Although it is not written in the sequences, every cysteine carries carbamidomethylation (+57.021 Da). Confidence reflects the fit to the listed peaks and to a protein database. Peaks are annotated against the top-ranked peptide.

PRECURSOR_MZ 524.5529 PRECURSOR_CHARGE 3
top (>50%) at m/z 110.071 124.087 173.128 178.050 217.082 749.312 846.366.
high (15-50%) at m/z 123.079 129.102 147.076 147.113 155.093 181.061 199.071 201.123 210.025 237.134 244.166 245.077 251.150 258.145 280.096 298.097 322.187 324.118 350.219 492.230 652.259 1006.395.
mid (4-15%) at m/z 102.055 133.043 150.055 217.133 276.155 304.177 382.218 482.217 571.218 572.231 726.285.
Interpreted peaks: {"147.11": "y1 +K", "276.16": "y2 +E", "492.23": "y4 +SE", "652.26": "y5 +C", "749.31": "y6 +P", "846.37": "y7 +P", "1006.40": "y8 +C", "572.23": "y9^2 +H", "245.08": "b2 +DE", "726.29": "b6", "129.10": "y1-H2O", "258.15": "y2-H2O", "217.08": "a2", "251.15": "int. IH", "298.10": "int. HC", "322.19": "int. AIH", "482.22": "int. AIHC", "571.22": "int. PPCSE", "102.06": "immonium E", "110.07": "immonium H", "133.04": "immonium C(cam)"}
Candidate: DEAIHCPPCSEEK
Certainty: secure
Molecular formula: C63H98N18O25S2; Monoisotopic mass: 1570.6392 Da; Share of listed intensity explained: 54%; Cleavages seen: 9 of 12; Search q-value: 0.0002; Taxon: Homo sapiens; Termini: one end was not made by the enzyme; Order taken from the database: D1-E2, A3-I4, S10-E11

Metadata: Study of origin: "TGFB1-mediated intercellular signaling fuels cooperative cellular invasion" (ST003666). The sample derives from Homo sapiens. Conditioned media from leader and follower cultures; label-free LC-MS/MS proteomics on Orbitrap Fusion Lumos, searched against human UniProtKB/Swiss-Prot. Sample conditions: material: conditioned medium; strain: follower subpopulation. Protease: trypsin. Tandem mass spectra were obtained on Thermo Orbitrap Fusion Lumos Tribrid by means of HCD fragmentation.